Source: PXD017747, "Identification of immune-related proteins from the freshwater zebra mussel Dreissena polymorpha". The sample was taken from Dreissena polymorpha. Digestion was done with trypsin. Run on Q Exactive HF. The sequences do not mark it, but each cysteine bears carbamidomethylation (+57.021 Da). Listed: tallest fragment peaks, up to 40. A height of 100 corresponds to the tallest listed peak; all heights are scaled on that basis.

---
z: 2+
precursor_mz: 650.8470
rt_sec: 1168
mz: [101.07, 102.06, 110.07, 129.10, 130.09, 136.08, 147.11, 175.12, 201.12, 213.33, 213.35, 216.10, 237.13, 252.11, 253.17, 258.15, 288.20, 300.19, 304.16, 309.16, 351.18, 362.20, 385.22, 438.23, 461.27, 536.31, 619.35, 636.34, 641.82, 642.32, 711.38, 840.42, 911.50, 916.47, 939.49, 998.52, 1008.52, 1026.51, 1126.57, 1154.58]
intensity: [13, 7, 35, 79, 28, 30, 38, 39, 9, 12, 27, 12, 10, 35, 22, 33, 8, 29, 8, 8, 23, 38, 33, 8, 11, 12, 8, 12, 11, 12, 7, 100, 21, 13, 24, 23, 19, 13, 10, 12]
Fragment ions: 840.42 = b8+; 129.10 = y1-H2O+; 362.20 = y3+; 147.11 = y1+; 258.15 = y2-NH3+; 385.22 = b3+; 130.09 = y1-NH3+; 939.49 = b9+; 998.52 = a10+; 253.17 = b2-NH3+; 911.50 = a9+; 1008.52 = b10-H2O+; 916.47 = y9+; 1026.51 = b10+; 101.07 = Q immonium; 216.10 = SQ internal; 1154.58 = b11+; 461.27 = y4+; 711.38 = b7+; 102.06 = E immonium
Proposed peptide: IRDPATGEVSQK - 99%
Modified residues: none
Formula: C54H93N17O20
Intensity explained: 61%
Source protein: Cation-transporting P-type ATPase N-terminal domain-containing protein (DPMN_121501, A0A9D4JTL6)
Location: 897-908
Precursor neutral mass: 1299.679 Da